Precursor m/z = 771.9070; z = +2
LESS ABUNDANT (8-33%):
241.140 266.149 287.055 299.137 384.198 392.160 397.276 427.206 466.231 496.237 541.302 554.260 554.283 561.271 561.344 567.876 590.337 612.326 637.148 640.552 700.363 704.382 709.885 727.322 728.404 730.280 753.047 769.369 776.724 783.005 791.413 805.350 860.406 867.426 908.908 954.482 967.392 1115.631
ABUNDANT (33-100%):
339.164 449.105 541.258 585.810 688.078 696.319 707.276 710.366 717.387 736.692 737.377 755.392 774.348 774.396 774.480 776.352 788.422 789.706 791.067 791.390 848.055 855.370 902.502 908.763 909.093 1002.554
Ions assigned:
717.387 y7+
788.422 y8+
1002.554 y10+
1115.631 y11+
541.258 b6+
755.392 b8+
954.482 b11+
700.363 y7-NH3+
737.377 b8-H2O+
Sequence: SGDPALTLAGAVQSQK, fairly high
Modified residues: none; Chemical formula: C65H111N19O24; Monoisotopic mass: 1541.8049 Da; Precursor mass error: -3.6 ppm; Bond coverage: 5 of 15; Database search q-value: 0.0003

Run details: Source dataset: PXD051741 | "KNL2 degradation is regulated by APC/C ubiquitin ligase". Biological source: Arabidopsis thaliana. Sample details: extract: IgG bead affinity purification, in-gel tryptic digest. Cleaved with trypsin. The spectra were recorded on maXis.